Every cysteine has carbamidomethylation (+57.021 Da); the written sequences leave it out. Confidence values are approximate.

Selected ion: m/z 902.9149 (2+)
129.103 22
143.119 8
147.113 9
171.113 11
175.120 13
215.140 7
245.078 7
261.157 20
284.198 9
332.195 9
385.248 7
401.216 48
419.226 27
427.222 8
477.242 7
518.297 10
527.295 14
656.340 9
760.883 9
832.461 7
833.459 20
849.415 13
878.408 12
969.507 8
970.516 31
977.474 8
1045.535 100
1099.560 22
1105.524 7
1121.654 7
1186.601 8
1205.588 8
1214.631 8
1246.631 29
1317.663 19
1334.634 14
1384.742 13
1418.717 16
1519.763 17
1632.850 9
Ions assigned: y_1 = 175.120, y_3 = 401.216, y_7 = 849.415, y_9 = 1045.535
Match: ETDEDGLPVYVADPER - strong
Modifications: none | Elemental formula: C77H117N19O31 | Calculated monoisotopic mass: 1803.8163 Da | Matched intensity: 28% | Backbone bonds with an ion: 4 of 15 | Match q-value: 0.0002 | Protein: Aerobic cobaltochelatase subunit CobN (cobN, A0ABY3Z2L9) | Location: 313-328 | Stretches of unproven order: E1-L7, P8-V9, Y10-D13, P14-E15

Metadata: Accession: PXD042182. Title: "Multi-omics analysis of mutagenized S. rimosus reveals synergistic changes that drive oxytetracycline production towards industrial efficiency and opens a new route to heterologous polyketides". organism=Streptomyces rimosus subsp. rimosus. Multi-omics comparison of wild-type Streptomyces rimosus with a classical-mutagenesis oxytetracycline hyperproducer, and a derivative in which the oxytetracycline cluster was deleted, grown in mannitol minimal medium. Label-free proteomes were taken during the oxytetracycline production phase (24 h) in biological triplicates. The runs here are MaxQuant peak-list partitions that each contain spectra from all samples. Recorded for this sample: material: cells. The peptides come from proteins digested with trypsin. Instrument for these spectra: Q Exactive HF. The software merged each recognised isotope cluster into one peak at charge 1.